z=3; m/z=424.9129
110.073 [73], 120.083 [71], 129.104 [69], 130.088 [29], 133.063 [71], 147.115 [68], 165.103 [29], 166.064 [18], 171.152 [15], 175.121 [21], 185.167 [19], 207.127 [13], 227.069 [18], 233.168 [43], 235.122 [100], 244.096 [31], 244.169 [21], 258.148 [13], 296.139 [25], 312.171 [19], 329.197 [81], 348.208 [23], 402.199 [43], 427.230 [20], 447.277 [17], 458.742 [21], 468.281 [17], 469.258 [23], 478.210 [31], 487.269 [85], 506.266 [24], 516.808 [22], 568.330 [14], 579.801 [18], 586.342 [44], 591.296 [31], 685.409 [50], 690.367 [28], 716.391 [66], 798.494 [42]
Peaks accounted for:
mz,ion
147.12,y1 +K
244.17,y2 +P
568.33,y10²⁺
402.20,b7²⁺
458.74,b8²⁺ +I
129.10,y1-H2O
130.09,y1-NH3
296.14,a3
110.07,H immonium
Best candidate: HN(deam)ATHIQIIPK 90%; or HNATHIQ(deam)IIPK 5%
Explained intensity: 25%
Cleavages seen: 5 of 10
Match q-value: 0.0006
Source protein: Pyruvate kinase (pyk, A0AAW9JYQ7)
Residues: 210-220
Neutral mass: 1271.717 Da

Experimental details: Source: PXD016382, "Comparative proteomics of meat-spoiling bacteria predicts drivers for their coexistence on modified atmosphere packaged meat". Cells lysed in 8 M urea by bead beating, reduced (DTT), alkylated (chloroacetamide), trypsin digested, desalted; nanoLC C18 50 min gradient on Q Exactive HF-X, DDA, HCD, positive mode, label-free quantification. The digestion used trypsin. Precursors were fragmented using HCD; instrument: Q Exactive HF-X.